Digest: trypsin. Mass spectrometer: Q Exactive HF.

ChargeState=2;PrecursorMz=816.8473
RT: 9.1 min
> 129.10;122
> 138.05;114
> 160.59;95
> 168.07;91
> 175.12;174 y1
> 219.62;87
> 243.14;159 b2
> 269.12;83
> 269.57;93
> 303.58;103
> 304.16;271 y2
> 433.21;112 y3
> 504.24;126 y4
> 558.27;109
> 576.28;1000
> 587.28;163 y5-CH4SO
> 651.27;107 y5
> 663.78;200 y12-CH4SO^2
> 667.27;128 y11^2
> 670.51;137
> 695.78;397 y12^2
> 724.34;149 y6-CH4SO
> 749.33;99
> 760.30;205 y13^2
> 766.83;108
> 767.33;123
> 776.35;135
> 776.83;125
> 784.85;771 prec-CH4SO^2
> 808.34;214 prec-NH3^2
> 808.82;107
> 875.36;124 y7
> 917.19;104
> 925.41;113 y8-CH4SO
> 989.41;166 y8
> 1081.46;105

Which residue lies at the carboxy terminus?
Arginine, written R.

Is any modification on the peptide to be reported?
The answer is yes: oxidation on M10.

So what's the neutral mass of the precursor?
1631.680 Da, found by subtracting 1.00728 from the m/z and multiplying the difference by 2.

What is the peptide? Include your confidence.
LEGSEQNSHM[Oxidation]AEER
Confidence: firm, 99%
Alternatives: nothing close

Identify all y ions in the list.
y1, y2, y3, y4, y5, y7, y8, y11, y12 and y13.